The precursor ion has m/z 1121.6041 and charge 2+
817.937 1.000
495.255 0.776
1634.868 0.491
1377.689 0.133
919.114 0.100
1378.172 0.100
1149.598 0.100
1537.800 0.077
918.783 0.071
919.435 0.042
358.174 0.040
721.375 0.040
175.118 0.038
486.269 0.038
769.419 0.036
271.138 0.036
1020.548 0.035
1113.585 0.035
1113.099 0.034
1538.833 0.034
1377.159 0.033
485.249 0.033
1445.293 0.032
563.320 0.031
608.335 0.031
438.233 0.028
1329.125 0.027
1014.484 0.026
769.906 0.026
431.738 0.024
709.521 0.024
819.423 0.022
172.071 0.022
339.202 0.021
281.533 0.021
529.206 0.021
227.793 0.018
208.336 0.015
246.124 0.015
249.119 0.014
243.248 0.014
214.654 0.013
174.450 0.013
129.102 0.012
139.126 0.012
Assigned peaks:
* 175.118 = y1
* 485.249 = y3
* 721.375 = y5
* 1020.548 = y8
* 1149.598 = y9
* 1537.800 = y12
* 769.419 = y12++
* 1634.868 = y13
* 817.937 = y13++
* 438.233 = b4
* 495.255 = b5
* 608.335 = b6
* 1113.099 = precursor-NH3++
* 172.071 = internal NG
* 271.138 = internal VNG
* 358.174 = internal PPY
* 486.269 = internal PPYK
Shortlist:
1. [Gln->pyro-Glu]-QLVNGLPPYKEISVHVFYR - 99%
Calculated monoisotopic mass: 2241.1946 Da
Bonds covered: 9 of 18
Protein's organism: Homo sapiens

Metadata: The sample was taken from Homo sapiens. Protein digestion was performed with trypsin. Fragmentation: HCD.